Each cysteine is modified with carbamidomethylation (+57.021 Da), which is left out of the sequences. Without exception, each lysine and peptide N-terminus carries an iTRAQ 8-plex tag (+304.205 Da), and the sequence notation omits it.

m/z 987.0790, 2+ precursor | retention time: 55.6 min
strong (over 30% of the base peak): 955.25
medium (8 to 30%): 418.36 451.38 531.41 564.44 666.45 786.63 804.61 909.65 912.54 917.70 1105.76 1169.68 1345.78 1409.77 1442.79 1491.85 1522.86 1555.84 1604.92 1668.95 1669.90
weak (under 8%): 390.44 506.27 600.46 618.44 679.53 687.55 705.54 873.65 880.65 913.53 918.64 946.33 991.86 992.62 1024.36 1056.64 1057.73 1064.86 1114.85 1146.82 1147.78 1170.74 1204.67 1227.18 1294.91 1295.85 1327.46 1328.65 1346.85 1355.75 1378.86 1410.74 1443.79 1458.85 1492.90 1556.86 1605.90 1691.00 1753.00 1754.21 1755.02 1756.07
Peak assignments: y(1)+ +K (451.38); y(2)+ +I (564.44); y(3)+ +D (679.53); y(5)+ +TE (909.65); y(6)+ +M[Oxidation] (1056.64); y(7)+ +I (1169.68); y(9)+ +SV (1355.75); y(10)+ +S (1442.79); y(11)+ +I (1555.84); b(1)+ +I (418.36); b(2)+ +I (531.41); b(3)+ +S (618.44); b(4)+ +S (705.54); b(5)+ +V (804.61); b(6)+ +I (917.70); b(10)+ (1409.77); b(11)+ +I (1522.86); b(3)-H2O+ (600.46); b(4)-H2O+ (687.55); b(5)-H2O+ (786.63); a(1)+ (390.44); b(6)+ isotope (918.64); y(6)+ isotope (1057.73); y(7)+ isotope (1170.74); b(10)+ isotope (1410.74); y(10)+ isotope (1443.79); y(11)+ isotope (1556.86)
Matches:
  IISSVIM[Oxidation]TEDIK, 0.99
Calculated mass: 1972.1376 Da
Precursor error: +3.0 ppm
Explained intensity: 43%
Bonds covered: 10 of 11
Stretches of unproven order: T8-E9

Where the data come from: Taxon: Rattus rattus. The digesting enzyme was trypsin. Acquisition: CID on LTQ Orbitrap Velos. MS2 resolution: low (0.5 m/z tolerance).